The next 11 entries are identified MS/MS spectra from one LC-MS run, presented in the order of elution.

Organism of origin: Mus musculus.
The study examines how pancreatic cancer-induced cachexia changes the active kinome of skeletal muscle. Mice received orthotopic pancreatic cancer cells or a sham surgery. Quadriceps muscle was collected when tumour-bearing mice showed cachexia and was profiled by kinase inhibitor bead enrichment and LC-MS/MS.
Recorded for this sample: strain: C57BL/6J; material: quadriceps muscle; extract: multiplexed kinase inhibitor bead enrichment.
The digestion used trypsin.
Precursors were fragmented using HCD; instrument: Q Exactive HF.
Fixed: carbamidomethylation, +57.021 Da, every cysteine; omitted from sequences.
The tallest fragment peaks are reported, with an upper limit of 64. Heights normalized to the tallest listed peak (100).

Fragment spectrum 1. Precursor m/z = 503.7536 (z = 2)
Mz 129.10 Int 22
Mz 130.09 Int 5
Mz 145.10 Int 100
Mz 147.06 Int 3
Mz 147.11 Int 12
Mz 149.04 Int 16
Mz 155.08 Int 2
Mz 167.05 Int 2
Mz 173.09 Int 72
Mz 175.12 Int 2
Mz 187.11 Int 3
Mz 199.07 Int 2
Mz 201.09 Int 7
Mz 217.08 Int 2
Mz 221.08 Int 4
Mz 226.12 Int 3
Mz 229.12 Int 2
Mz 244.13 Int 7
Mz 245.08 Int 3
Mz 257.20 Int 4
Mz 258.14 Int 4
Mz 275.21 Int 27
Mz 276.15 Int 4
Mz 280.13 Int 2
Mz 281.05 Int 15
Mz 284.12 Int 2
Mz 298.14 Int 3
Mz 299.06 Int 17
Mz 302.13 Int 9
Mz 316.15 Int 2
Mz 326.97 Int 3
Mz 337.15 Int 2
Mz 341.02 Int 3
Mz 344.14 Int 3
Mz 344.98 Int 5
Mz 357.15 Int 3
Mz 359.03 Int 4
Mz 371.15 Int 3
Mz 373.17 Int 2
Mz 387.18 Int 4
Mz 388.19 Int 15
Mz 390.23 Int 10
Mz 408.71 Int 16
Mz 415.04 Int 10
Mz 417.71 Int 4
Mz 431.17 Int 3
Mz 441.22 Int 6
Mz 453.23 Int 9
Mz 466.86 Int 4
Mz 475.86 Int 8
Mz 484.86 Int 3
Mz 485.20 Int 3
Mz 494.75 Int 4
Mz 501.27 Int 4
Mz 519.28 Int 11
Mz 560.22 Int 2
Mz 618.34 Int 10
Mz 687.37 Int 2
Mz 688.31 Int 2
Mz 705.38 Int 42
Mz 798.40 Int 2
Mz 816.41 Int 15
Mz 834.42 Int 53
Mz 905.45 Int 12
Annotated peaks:
ion	m/z
y1 +K	147.11
y2 +K	275.21
y3 +D	390.23
y4 +E	519.28
y5 +V	618.34
y6 +S	705.38
y7 +E	834.42
y7++	417.71
y8 +A	905.45
y8++	453.23
b2 +TA	173.09
b3 +E	302.13
y1-H2O	129.10
y1-NH3	130.09
y2-H2O	257.20
y4-H2O	501.27
y6-H2O	687.37
y7-H2O	816.41
y7-H2O++	408.71
b2-H2O	155.08
b3-H2O	284.12
b4-H2O	371.15
a2	145.10
parent-H2O++	494.75
internal SV	187.11
internal ES-H2O	199.07
internal AE	201.09
internal ES	217.08
internal VE	229.12
internal DK	244.13
internal ED	245.08
internal ESV-H2O	298.14
internal ESV	316.15
internal VED	344.14
internal EDK	373.17
internal AESV	387.18
internal SVED	431.17
Putative peptide: TAESVEDKK (very strong, 99%)
Mass error: -5.2 ppm
Cleavages seen: 8 of 8
Order not fixed by the main ion series: none

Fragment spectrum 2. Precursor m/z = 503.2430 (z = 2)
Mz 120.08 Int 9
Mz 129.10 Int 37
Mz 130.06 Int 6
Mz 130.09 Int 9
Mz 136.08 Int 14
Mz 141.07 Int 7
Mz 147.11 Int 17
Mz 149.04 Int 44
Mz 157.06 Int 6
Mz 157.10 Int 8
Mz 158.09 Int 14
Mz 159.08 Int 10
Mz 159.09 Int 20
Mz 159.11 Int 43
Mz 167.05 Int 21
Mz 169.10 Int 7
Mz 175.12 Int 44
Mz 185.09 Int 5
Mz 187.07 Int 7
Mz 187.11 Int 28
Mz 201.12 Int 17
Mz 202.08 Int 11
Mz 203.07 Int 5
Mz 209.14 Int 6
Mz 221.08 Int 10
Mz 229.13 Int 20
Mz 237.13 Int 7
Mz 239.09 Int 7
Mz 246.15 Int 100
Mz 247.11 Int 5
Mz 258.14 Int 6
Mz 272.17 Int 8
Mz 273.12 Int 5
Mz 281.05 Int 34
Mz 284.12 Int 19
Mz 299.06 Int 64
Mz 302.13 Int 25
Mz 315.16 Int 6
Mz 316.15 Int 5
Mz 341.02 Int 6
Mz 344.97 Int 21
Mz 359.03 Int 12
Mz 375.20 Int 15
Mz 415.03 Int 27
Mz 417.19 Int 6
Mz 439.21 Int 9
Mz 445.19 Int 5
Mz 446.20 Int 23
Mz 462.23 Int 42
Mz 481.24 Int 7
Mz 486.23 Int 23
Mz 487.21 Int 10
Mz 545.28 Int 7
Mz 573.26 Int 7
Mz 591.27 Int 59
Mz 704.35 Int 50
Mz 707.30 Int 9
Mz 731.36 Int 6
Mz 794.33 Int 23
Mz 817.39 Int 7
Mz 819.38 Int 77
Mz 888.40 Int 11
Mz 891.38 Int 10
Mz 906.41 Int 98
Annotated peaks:
ion	m/z
y1 +R	175.12
y2 +A	246.15
y3 +E	375.20
y4 +S	462.23
y5 +E	591.27
y6 +L	704.35
y7 +D	819.38
y8 +S	906.41
b2 +VS	187.11
b3 +D	302.13
y1-NH3	158.09
y2-NH3	229.13
y5-H2O	573.26
y8-H2O	888.40
y8-NH3++	445.19
b2-H2O	169.10
b3-H2O	284.12
a2	159.11
internal SD	203.07
internal SDL	316.15
Putative peptide: VSDLESEAR (very strong, 99%)
Mass error: -6.0 ppm
Cleavages seen: 8 of 8
Order not fixed by the main ion series: none

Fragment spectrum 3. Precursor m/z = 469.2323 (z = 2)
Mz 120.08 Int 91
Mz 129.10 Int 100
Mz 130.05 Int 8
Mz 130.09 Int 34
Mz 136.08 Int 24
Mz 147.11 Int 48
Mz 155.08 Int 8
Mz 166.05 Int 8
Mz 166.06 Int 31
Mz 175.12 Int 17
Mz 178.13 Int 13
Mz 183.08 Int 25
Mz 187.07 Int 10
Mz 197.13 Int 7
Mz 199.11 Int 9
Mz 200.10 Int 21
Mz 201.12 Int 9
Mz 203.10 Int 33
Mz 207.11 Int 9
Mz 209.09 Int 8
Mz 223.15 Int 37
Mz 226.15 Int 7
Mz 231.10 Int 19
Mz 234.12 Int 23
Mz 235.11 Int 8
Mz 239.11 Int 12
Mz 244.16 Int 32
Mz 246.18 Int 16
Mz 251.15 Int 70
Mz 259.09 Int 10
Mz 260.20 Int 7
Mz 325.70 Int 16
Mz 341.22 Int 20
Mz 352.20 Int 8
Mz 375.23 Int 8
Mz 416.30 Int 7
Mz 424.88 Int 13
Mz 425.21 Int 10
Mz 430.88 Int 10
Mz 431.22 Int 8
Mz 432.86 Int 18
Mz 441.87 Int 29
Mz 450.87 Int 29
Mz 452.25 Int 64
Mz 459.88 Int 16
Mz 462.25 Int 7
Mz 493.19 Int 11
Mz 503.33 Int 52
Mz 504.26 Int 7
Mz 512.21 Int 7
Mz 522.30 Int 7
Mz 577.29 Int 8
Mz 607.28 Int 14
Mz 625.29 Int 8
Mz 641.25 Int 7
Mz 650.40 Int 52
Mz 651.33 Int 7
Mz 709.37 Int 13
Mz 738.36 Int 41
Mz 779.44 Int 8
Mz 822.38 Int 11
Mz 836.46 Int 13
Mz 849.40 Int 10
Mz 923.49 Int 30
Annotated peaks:
ion	m/z
y1 +K	147.11
y2 +V	246.18
y3 +E	375.23
y4 +E	504.26
y5 +F	651.33
y6 +S	738.36
b2 +AQ	200.10
y1-H2O	129.10
y1-NH3	130.09
y7-NH3	849.40
b2-NH3	183.08
internal SFEE	493.19
imm(F)	120.08
Putative peptide: AQSFEEVK (very strong, 99%)
Mass error: -5.6 ppm
Cleavages seen: 6 of 7
Order not fixed by the main ion series: A1-Q2

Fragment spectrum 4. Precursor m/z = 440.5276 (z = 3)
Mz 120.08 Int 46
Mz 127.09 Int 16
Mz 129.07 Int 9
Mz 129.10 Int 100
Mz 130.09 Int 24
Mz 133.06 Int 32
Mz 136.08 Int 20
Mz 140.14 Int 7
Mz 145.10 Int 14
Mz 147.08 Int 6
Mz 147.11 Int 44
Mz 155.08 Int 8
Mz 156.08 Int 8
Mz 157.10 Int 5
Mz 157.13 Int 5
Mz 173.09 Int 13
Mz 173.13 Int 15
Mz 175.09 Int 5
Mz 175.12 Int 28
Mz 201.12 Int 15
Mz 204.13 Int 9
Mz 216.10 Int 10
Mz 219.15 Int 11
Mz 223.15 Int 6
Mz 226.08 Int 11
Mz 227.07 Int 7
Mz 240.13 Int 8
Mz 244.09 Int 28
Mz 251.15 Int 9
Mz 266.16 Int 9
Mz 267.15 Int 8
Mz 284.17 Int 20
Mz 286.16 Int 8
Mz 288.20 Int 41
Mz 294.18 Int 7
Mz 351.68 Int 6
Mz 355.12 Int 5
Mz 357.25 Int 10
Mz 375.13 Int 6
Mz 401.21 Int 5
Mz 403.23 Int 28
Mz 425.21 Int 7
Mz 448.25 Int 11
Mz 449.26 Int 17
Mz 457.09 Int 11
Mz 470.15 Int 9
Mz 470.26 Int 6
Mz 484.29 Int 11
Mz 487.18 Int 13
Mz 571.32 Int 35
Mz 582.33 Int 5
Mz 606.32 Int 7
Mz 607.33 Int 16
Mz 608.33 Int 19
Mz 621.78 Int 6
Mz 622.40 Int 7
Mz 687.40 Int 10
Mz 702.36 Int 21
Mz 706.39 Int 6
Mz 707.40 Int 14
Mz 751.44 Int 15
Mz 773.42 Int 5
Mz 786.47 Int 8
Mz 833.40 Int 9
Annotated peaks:
ion	m/z
y1 +K	147.11
y2 +H	284.17
y4 +SL	484.29
y5 +S	571.32
y5++	286.16
y6 +M	702.36
y6++	351.68
y7 +M	833.40
b2 +DQ	244.09
b4 +NE	487.18
y1-H2O	129.10
y1-NH3	130.09
y2-H2O	266.16
y2-NH3	267.15
b2-H2O	226.08
b2-NH3	227.07
b4-NH3	470.15
a2	216.10
internal NEM	375.13
internal SSLH	425.21
Putative peptide: DQNEMMSSLHK (very strong, 99%)
Mass error: -2.7 ppm
Cleavages seen: 7 of 10
Order not fixed by the main ion series: D1-Q2, N3-E4, S8-L9

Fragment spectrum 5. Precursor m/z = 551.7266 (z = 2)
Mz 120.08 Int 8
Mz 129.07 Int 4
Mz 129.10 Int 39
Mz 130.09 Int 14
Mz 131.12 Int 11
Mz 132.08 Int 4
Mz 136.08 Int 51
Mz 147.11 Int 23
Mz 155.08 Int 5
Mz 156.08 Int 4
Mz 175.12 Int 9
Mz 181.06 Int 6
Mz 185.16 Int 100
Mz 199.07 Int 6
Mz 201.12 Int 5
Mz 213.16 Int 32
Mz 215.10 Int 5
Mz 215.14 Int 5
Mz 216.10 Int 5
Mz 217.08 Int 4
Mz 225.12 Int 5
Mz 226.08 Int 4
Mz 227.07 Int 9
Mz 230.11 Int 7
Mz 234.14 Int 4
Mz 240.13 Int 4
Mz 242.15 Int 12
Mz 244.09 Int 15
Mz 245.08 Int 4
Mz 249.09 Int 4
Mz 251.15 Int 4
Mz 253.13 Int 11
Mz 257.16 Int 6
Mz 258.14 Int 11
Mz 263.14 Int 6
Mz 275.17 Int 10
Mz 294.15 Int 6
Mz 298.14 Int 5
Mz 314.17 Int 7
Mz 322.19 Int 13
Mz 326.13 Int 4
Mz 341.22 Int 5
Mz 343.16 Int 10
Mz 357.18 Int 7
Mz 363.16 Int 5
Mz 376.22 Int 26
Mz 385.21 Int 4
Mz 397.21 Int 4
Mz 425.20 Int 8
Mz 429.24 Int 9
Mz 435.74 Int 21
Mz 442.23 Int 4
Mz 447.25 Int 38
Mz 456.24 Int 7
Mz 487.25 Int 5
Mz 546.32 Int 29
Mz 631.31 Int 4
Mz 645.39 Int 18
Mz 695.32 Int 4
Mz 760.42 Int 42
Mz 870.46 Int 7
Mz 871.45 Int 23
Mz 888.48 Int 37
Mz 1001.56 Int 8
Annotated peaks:
ion	m/z
y1 +K	147.11
y2 +M(ox)	294.15
y5 +NTW	695.32
b2 +ED	245.08
y1-H2O	129.10
y1-NH3	130.09
b2-H2O	227.07
a2	217.08
imm(Y)	136.08
Putative peptide: EDYNTWM(ox)K (strong, 90%)
Mass error: -4.6 ppm
Cleavages seen: 4 of 7
Order not fixed by the main ion series: E1-D2, N4-W6
Likely also present: VLQDVVATQK/2 at m/z 550.82, with b2 213.16, y2 275.17, b3 341.22, y3 376.22, y4 447.25, b4 456.24, y5 546.32, y6 645.39, y7 760.42, y8 888.48, y9 1001.56

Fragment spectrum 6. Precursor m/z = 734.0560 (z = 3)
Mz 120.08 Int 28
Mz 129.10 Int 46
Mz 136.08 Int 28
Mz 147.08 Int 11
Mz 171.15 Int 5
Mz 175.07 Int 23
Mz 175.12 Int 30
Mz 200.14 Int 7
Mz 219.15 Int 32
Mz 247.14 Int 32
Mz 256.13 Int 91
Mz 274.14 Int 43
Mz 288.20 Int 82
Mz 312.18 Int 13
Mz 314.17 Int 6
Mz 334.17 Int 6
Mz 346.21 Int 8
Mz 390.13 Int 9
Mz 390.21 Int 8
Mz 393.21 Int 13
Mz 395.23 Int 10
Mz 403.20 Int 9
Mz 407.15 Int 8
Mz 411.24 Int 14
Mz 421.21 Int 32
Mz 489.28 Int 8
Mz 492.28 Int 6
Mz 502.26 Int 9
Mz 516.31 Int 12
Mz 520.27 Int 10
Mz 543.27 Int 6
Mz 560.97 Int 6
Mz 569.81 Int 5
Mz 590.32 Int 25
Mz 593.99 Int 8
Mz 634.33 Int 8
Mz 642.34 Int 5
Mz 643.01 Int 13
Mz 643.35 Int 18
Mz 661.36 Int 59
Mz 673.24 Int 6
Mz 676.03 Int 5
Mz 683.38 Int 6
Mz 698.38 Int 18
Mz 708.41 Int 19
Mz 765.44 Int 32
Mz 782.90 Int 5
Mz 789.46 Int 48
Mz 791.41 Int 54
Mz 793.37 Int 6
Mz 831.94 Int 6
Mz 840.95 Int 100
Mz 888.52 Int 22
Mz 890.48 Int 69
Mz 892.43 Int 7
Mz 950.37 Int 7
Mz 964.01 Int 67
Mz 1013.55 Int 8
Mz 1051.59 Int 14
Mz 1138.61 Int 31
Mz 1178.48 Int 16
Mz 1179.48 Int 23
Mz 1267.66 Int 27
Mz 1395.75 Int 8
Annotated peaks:
ion	m/z
y1 +R	175.12
y3 +QS	390.21
y4 +V	489.28
y5 +T	590.32
y6 +A	661.36
y7 +K	789.46
y7++	395.23
y8 +V	888.52
y9 +Y	1051.59
y10 +S	1138.61
y10++	569.81
y11 +E	1267.66
y11++	634.33
y12 +K	1395.75
y12++	698.38
y14++ +DA	791.41
y15++ +V	840.95
y16++ +V	890.48
y17++ +F	964.01
y17+++	643.01
y18++ +V	1013.55
y18+++	676.03
b2 +SS	175.07
b3 +V	274.14
b4 +F	421.21
b5 +V	520.27
y6-H2O	643.35
y14-NH3++	782.90
y15-H2O++	831.94
b3-H2O	256.13
b4-H2O	403.20
b5-H2O	502.26
a2	147.08
a4	393.21
a5	492.28
internal AK	200.14
internal VF-CO	219.15
internal VF	247.14
internal VVD	314.17
internal SVF	334.17
internal VFV	346.21
imm(F)	120.08
imm(Y)	136.08
Putative peptide: SSVFVVDAKESYVKATVQSR (very strong, 99%)
Mass error: -3.3 ppm
Cleavages seen: 16 of 19
Order not fixed by the main ion series: D7-A8, Q18-S19

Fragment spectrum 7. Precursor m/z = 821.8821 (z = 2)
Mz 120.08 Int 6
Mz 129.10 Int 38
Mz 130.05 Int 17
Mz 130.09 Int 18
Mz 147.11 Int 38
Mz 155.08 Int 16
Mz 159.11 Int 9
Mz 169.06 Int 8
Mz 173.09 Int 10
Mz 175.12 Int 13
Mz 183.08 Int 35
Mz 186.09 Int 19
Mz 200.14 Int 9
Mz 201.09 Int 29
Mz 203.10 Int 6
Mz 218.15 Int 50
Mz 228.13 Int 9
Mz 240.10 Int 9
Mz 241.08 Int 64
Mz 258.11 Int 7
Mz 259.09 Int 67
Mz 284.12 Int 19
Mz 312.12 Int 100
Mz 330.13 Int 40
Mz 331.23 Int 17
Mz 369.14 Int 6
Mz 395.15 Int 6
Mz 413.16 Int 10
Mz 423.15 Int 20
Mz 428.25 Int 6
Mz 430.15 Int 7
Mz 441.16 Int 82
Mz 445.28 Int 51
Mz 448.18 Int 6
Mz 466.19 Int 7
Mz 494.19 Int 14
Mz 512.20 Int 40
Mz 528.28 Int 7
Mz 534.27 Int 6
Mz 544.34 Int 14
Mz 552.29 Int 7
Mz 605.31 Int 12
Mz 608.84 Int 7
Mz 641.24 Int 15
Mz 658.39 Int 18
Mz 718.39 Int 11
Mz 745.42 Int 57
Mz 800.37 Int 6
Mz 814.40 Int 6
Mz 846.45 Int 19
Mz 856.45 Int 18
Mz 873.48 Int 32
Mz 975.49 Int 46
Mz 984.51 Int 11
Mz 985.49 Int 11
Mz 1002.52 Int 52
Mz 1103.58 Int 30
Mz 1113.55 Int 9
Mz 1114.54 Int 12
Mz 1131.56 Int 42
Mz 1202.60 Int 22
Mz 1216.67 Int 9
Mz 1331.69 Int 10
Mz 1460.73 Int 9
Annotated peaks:
ion	m/z
y1 +K	147.11
y2 +A	218.15
y3 +L	331.23
y4 +N	445.28
y5 +V	544.34
y6 +N	658.39
y7 +S	745.42
y8 +Q	873.48
y9 +E	1002.52
y10 +E	1131.56
y11 +A	1202.60
b2 +(pyro)-QA	183.08
b3 +E	312.12
b4 +E	441.16
b5 +A	512.20
b6 +E	641.24
y1-H2O	129.10
y1-NH3	130.09
y2-H2O	200.14
y4-NH3	428.25
y8-NH3	856.45
y9-H2O	984.51
y9-NH3	985.49
y10-H2O	1113.55
y10-NH3	1114.54
b4-H2O	423.15
b5-H2O	494.19
a2	155.08
a3	284.12
a4	413.16
internal AE-CO	173.09
internal AE	201.09
internal NL	228.13
internal EQ-H2O	240.10
internal EE-H2O	241.08
internal EQ	258.11
internal EE	259.09
internal AEE	330.13
Putative peptide: (pyro)-QAEEAEEQSNVNLAK (very strong, 99%)
Mass error: +0.9 ppm
Cleavages seen: 13 of 14
Order not fixed by the main ion series: Q1-A2

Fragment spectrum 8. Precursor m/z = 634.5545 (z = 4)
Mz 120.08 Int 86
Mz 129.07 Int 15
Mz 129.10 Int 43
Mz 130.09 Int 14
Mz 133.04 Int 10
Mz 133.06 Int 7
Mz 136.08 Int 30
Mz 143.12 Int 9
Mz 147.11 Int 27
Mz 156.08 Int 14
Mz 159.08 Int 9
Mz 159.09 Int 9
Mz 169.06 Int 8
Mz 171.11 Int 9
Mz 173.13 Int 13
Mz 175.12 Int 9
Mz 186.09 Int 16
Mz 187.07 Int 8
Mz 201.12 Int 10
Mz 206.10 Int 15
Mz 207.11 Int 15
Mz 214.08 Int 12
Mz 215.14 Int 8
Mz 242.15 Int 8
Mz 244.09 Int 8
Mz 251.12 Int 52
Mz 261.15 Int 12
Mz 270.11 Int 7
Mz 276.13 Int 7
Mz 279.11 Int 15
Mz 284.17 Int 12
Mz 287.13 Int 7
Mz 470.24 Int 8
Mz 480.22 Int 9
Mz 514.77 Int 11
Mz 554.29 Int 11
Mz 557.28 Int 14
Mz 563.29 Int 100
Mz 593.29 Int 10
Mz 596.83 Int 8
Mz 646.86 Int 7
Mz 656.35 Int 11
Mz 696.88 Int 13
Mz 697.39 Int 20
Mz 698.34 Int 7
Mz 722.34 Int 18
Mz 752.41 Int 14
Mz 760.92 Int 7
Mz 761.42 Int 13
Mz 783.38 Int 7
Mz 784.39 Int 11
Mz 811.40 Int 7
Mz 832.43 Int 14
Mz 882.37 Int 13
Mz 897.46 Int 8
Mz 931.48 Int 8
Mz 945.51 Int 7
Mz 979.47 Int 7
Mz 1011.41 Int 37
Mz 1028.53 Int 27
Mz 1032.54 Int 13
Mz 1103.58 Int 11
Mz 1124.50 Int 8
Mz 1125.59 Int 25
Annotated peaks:
ion	m/z
y1 +K	147.11
y2 +H	284.17
y3 +W	470.24
y4 +S	557.28
y5 +V	656.35
y7 +FQ	931.48
y8 +P	1028.53
y8++	514.77
y9 +P	1125.59
y9++	563.29
b2 +GA	129.07
b3 +D	244.09
b5 +VH	480.22
b7 +LE	722.34
b8 +C	882.37
b9 +E	1011.41
b10 +L	1124.50
y1-H2O	129.10
y1-NH3	130.09
y9-H2O++	554.29
internal GT	159.08
internal QG	186.09
internal AD	187.07
internal LQ	242.15
internal FQ	276.13
internal QGT	287.13
imm(F)	120.08
imm(C(cam))	133.04
imm(W)	159.09
Putative peptide: GADVHLECELQGTPPFQVSWHK (very strong, 99%)
Mass error: -4.9 ppm
Cleavages seen: 15 of 21
Order not fixed by the main ion series: G1-A2, V4-H5, L6-E7, Q11-T13, F16-Q17
Likely also present: MFFGEGQASLSFSHLNK/3 at m/z 633.97, with y2 261.15, b2 279.11, y7 832.43, y8 945.51, y9 1032.54, y10 1103.58

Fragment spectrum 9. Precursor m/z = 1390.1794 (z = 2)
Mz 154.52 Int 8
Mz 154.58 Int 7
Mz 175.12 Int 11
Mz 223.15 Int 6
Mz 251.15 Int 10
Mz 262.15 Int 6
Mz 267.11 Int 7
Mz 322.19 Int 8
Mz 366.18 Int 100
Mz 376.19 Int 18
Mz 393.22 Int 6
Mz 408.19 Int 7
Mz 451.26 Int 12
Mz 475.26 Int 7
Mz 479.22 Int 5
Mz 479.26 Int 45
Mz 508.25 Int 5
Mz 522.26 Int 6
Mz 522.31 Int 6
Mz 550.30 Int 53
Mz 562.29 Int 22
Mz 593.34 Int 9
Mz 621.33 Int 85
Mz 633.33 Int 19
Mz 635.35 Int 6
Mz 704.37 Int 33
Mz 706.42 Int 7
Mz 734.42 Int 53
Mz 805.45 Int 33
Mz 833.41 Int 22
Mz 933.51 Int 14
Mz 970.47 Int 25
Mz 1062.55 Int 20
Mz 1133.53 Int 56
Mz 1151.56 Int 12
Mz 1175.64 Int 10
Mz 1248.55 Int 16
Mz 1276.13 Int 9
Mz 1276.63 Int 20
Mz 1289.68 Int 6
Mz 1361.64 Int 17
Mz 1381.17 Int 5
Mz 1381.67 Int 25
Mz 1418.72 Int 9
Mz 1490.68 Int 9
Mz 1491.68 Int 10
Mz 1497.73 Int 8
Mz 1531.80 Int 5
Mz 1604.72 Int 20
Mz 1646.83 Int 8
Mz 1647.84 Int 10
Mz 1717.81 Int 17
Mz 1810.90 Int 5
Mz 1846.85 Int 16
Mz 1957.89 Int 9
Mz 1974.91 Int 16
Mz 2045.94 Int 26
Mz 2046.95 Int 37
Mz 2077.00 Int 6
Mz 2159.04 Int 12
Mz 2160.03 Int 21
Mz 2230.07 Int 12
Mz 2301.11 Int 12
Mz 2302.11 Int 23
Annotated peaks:
ion	m/z
y1 +R	175.12
y2 +S	262.15
y3 +N	376.19
y4 +V	475.26
y5 +S	562.29
y6 +A	633.33
y7 +A	704.37
y8 +E	833.41
y9 +H	970.47
y10 +Y	1133.53
y11 +D	1248.55
y12 +L	1361.64
y13 +E	1490.68
y14 +N	1604.72
y15 +L	1717.81
y16 +E	1846.85
y17 +Q	1974.91
y18 +A	2045.94
y19 +L	2159.04
y20 +A	2230.07
y21 +A	2301.11
y23++ +HI	1276.13
b3 +VEH	366.18
b4 +I	479.26
b5 +A	550.30
b6 +A	621.33
b7 +L	734.42
b8 +A	805.45
b9 +Q	933.51
b10 +E	1062.55
b11 +L	1175.64
b12 +N	1289.68
b13 +E	1418.72
b14 +L	1531.80
b15 +D	1646.83
y17-NH3	1957.89
a4	451.26
a6	593.34
a7	706.42
parent-H2O++	1381.17
parent-NH3++	1381.67
internal HI-CO	223.15
internal HI	251.15
internal EH	267.11
internal HIA	322.19
internal HIAA	393.22
y23++ isotope	1276.63
y13 isotope	1491.68
b15 isotope	1647.84
y18 isotope	2046.95
y19 isotope	2160.03
y21 isotope	2302.11
Putative peptide: VEHIAALAQELNELDYHEAASVNSR (very strong, 99%)
Mass error: -4.7 ppm
Cleavages seen: 23 of 24
Order not fixed by the main ion series: V1-E2

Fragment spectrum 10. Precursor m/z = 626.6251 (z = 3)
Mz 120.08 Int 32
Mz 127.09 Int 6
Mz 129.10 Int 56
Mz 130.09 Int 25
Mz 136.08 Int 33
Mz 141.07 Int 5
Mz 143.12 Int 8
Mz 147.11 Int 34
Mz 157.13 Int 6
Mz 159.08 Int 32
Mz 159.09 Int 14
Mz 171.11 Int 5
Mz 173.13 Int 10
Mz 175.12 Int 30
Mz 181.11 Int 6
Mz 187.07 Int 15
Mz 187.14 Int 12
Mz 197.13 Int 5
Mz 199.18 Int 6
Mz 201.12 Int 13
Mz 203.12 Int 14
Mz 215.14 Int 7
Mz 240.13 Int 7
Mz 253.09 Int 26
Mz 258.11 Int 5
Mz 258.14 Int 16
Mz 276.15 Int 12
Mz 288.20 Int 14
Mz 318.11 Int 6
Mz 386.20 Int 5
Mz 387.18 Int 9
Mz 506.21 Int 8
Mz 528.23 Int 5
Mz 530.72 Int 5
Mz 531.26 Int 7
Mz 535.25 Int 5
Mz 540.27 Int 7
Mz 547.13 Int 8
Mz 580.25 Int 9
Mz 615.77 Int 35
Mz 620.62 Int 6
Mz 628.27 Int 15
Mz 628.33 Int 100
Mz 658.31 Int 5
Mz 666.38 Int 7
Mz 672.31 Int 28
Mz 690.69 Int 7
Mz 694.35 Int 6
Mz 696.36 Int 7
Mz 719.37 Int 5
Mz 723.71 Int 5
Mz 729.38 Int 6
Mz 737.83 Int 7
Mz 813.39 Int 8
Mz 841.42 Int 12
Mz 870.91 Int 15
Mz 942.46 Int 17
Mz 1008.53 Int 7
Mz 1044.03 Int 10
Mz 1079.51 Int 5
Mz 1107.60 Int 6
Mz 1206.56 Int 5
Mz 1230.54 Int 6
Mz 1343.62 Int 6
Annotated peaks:
ion	m/z
y1 +K	147.11
y2 +E	276.15
y4 +MQ	535.25
b11	1230.54
b11++	615.77
b12 +I	1343.62
b12++	672.31
b13++ +M	737.83
y1-H2O	129.10
y1-NH3	130.09
y2-H2O	258.14
y3-H2O	386.20
y3-NH3	387.18
parent-H2O+++	620.62
Putative peptide: SQAEACRAVQEIMQEK (strong, 85%)
Mass error: -12.6 ppm
Cleavages seen: 5 of 15
Order not fixed by the main ion series: S1-E11

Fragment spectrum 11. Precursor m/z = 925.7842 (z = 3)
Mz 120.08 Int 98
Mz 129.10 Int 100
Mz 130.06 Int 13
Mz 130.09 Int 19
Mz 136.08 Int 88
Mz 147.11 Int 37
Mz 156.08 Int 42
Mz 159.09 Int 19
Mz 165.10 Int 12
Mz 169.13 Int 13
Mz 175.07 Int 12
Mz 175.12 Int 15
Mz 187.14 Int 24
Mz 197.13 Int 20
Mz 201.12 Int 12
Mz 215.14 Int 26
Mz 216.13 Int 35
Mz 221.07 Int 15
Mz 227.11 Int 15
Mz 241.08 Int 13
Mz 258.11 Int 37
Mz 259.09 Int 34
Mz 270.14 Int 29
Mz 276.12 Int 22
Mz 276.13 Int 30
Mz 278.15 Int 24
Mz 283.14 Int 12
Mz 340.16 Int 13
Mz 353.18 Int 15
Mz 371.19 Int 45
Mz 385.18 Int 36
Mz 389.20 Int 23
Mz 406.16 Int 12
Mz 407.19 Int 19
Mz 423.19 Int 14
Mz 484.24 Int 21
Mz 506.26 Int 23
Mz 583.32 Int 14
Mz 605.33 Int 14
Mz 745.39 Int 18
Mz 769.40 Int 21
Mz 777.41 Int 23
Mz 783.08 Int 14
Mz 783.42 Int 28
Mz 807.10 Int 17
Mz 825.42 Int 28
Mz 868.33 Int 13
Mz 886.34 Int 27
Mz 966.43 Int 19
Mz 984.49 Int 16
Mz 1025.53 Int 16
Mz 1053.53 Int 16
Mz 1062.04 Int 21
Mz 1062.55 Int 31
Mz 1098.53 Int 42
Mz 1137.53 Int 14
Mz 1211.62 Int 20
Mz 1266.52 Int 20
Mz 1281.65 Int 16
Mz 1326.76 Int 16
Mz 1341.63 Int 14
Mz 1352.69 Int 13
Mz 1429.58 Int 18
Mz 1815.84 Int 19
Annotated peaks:
ion	m/z
y1 +K	147.11
y2 +M	278.15
y3 +E	407.19
y4 +V	506.26
y5 +V	605.33
y7 +GY	825.42
y9 +VT	1025.53
y13	1341.63
y17	1815.84
y21++	1137.53
b2 +SS	175.07
b4 +IT	389.20
b7 +LGW	745.39
y1-H2O	129.10
y1-NH3	130.09
b3-H2O	270.14
b4-H2O	371.19
imm(Y)	136.08
imm(W)	159.09
Putative peptide: SSITLGWSKPVYDGGSDVTGYVVEMK (very strong, 98%)
Mass error: -6.0 ppm
Cleavages seen: 13 of 25
Order not fixed by the main ion series: I3-T4, G6-W7, S8-K9, P10-D13, G14-D17, V18-T19, G20-Y21